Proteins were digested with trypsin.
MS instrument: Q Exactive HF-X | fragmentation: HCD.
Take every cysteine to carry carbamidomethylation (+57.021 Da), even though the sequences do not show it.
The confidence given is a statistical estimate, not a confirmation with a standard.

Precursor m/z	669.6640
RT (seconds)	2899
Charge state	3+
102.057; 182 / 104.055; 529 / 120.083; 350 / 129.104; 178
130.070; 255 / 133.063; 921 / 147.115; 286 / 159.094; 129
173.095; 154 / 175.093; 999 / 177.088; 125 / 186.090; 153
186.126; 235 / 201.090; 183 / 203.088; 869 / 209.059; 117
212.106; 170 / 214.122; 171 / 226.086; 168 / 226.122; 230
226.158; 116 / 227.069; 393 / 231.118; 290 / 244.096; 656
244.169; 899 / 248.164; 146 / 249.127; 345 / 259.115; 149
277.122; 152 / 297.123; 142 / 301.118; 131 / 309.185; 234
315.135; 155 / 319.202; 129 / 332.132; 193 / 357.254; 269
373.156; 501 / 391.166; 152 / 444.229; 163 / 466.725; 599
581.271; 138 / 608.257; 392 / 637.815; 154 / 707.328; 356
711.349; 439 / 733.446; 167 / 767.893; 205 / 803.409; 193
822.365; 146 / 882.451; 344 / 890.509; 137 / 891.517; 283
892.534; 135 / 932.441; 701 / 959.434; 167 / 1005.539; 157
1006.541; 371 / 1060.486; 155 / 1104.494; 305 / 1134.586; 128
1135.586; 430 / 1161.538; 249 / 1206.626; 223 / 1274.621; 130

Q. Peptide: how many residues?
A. 18 residues long.

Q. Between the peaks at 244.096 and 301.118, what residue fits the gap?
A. The observed gap, 57.022, agrees with the residue mass of glycine (G), 57.021.

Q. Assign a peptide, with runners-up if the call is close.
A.
  DQGTAIFLTTHNMEEATK (almost certain)

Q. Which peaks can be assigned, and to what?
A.
147.12 → y1 +K
248.16 → y2 +T
319.20 → y3 +A
959.43 → y8
1060.49 → y9 +T
1161.54 → y10 +T
581.27 → y10(2+)
1274.62 → y11 +L
637.82 → y11(2+)
711.35 → y12(2+) +F
767.89 → y13(2+) +I
803.41 → y14(2+) +A
882.45 → y16(2+) +GT
244.10 → b2 +DQ
301.12 → b3 +G
129.10 → y1-18
226.09 → b2-18
227.07 → b2-17
102.06 → immonium E
104.06 → immonium M
120.08 → immonium F
Probably mixed in: MAEDGTFEVLPK, 2+, precursor 668.84. Ions: b2 203.09, y2 244.17, b3 332.13, y3 357.25, y8 890.51, y9 1005.54, y10 1134.59